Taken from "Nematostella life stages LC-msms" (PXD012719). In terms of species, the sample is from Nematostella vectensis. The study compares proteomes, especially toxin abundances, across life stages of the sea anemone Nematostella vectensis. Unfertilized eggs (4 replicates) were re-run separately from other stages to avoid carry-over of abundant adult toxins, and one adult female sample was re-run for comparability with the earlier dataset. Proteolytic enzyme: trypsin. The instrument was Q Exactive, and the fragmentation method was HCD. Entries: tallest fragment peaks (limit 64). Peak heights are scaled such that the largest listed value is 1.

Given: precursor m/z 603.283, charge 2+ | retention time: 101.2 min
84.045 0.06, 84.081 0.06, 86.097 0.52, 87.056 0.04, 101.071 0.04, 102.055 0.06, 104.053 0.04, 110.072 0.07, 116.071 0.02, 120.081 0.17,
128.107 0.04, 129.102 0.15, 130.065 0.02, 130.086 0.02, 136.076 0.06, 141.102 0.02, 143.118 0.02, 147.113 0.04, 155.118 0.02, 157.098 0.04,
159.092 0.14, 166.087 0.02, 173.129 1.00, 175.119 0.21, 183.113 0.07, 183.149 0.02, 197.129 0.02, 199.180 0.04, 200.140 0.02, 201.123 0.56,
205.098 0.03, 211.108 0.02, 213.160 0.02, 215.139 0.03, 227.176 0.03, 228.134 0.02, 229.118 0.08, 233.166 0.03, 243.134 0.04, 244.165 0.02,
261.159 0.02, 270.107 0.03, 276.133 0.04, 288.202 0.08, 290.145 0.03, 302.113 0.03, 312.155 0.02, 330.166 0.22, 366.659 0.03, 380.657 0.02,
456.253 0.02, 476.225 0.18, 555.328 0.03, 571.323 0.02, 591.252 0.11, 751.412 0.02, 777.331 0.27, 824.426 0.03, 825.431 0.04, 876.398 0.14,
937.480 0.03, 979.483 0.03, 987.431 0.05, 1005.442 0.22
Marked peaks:
y1	175.119
y2	290.145
y3	476.225
y4	591.252
y5	777.331
y6	876.398
y7	1005.442
b2	201.123
b3	330.166
y5-17^2	380.657
y7-18	987.431
b2-18	183.113
b3-18	312.155
a2	173.129
internal-EV-18	211.108
internal-IE-28	215.139
internal-EV	229.118
internal-IE	243.134
internal-WD	302.113
imm. E-18	84.045
imm. L/I	86.097
imm. E	102.055
imm. W	159.092
First choice: SIEVWDWDR
Confidence in the match: 0.99
Mods: none | Molecular formula: C55H76N14O17 | Calculated monoisotopic mass: 1204.5513 Da | Protein: protein kinase C (NEMVEDRAFT_v1g93932, A7RUL8) | Neutral mass: 1204.551 Da | Peptide ends: one end was not made by the enzyme